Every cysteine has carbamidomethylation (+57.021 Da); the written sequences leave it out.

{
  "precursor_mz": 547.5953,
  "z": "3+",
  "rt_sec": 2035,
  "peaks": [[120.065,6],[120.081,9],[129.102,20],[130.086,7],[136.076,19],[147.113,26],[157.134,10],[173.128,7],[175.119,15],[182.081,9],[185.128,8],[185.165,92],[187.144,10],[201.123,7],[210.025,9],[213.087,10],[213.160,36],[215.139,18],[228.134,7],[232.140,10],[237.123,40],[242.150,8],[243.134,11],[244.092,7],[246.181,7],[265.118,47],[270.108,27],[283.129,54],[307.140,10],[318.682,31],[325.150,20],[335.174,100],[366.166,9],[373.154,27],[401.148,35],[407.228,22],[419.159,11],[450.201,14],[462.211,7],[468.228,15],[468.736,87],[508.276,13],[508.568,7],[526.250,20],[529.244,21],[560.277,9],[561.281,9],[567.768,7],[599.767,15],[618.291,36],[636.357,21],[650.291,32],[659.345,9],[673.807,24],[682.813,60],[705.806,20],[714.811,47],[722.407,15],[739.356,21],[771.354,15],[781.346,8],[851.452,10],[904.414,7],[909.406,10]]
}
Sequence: VLETM(ox)DGGADTGFRR (high)
Matched intensity: 42%
Bonds covered: 8 of 14
Source protein: Gelsolin-like domain-containing protein (PLOB_00030626, A0ABN8S370)
Organism: Porites lobata
Interpreted peaks: [(120.081, "imm(F)"), (175.119, "y(1)"), (185.165, "a(2)"), (213.160, "b(2)"), (244.092, "int(GAD)"), (318.682, "y(5)++"), (468.736, "y(9)++"), (526.250, "y(10)++"), (567.768, "y(11)-CH4SO++"), (599.767, "y(11)++"), (618.291, "y(12)-CH4SO++"), (636.357, "y(5)"), (650.291, "y(12)++"), (682.813, "y(13)-CH4SO++"), (705.806, "y(13)-H2O++"), (714.811, "y(13)++"), (739.356, "y(14)-CH4SO++"), (771.354, "y(14)++")]

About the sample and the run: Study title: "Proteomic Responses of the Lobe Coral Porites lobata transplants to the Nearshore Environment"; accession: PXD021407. Taxon: Porites lobata. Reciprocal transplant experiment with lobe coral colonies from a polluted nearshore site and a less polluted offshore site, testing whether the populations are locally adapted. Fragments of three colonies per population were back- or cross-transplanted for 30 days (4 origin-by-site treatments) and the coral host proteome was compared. Sample details: material: coral fragment; extract: host S9 post-mitochondrial protein fraction, tryptic digest. Proteins were subjected to digestion with trypsin. Instrument = Q Exactive; fragmentation = HCD.